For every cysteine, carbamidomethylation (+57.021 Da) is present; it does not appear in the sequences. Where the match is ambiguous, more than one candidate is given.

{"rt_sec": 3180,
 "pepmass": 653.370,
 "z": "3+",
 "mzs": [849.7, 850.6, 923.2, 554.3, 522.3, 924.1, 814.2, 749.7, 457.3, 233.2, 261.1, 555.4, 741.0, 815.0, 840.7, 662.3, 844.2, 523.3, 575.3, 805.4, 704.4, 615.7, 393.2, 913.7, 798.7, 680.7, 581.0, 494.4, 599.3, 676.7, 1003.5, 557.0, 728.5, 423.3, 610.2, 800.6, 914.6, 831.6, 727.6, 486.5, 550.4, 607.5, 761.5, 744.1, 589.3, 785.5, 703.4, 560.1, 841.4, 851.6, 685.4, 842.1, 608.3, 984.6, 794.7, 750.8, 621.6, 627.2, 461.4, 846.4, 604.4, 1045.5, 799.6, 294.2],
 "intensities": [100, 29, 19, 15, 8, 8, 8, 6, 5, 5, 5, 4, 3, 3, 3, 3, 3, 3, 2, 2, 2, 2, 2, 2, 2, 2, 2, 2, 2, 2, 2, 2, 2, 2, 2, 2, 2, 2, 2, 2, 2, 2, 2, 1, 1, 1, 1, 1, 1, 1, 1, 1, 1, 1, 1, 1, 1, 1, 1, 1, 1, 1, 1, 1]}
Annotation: 849.7 y15^2 | 923.2 y16^2 | 814.2 y14^2 | 749.7 y13^2 | 233.2 a2 | 261.1 b2 | 913.7 y8 | 798.7 y7 | 680.7 b12^2 | 581.0 b10^2 | 799.6 y7 iso1
Peptide: IFAEQQEKADAQILLLK, 0.99
PTMs: none | Monoisotopic mass: 1957.0884 Da | Matched intensity: 50% | Bonds covered: 7 of 16 | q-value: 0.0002 | Protein: C2 domain-containing protein (TCDM_11424, V5B4V3) | Protein positions: 136-152 | Order not fixed by the main ion series: Q5-A9, A11-Q12, I13-K17

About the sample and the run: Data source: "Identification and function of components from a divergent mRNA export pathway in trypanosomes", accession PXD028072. Species of origin: Trypanosoma cruzi Dm28c. Experimental condition: strain: Dm28c; genotype: wild type. The proteins had been digested by trypsin. What were the spectra measured on? LTQ Orbitrap XL ETD. Low-resolution MS/MS; allow 0.5 m/z on fragment masses.